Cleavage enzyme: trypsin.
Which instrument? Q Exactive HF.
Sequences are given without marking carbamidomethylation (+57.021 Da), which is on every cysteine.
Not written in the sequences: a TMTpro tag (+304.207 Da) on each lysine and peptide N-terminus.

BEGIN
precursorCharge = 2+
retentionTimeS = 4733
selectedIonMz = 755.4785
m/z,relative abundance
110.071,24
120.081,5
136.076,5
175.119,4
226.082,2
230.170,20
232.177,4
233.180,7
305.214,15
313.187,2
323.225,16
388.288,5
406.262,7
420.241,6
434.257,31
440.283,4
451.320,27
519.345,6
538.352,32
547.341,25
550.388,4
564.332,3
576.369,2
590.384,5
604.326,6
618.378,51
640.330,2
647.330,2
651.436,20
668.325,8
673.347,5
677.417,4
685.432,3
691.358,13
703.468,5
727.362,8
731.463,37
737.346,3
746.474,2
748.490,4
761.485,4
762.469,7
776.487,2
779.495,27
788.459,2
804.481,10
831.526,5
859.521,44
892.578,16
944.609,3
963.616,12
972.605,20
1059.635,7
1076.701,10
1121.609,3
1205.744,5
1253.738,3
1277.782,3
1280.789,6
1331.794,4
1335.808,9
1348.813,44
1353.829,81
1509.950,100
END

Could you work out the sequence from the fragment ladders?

Precursor record: m/z 755.4785 | charge 2+ | neutral mass 1508.942 Da.

Starting from water plus a proton (19.018), the y series reads from the C-terminus:
y1 451.320: +432.302 = K(+304.21)
y2 538.352: +87.032 = S
y3 651.436: +113.084 = L/I
y4 779.495: +128.059 = Q
y5 892.578: +113.083 = L/I
y6 963.616: +71.038 = A
y7 1076.701: +113.085 = L/I
From the end of the y ladder to the whole peptide (MH+): 433.25 = E with the terminal +304.21

b ladder, starting at 1.007 for a proton, read from the N-terminus:
b1 434.257: +433.250 = E with the terminal +304.21
b2 547.341: +113.084 = L/I
b3 618.378: +71.037 = A
b4 731.463: +113.085 = L/I
b5 859.521: +128.058 = Q
b6 972.605: +113.084 = L/I
b7 1059.635: +87.030 = S
Remaining mass between the last b ion and MH+ - H2O: 432.30 = K(+304.21)

The matched peptide reads ELAIQISK and has a calculated mass of 1508.942 Da. Telling L from I takes more than these masses.

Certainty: 0.99
Peak identities: 305.214 is cleaved tag | 313.187 is AIQ internal | 406.262 is a1 | 434.257 is b1 | 451.320 is y1 | 519.345 is a2 | 538.352 is y2 | 547.341 is b2 | 590.384 is a3 | 618.378 is b3 | 651.436 is y3 | 703.468 is a4 | 731.463 is b4 | 746.474 is precursor-H2O(2+) | 761.485 is y4-H2O | 762.469 is y4-NH3 | 779.495 is y4 | 831.526 is a5 | 859.521 is b5 | 892.578 is y5 | 944.609 is a6 | 963.616 is y6 | 972.605 is b6 | 1059.635 is b7 | 1076.701 is y7 | 1509.950 is precursor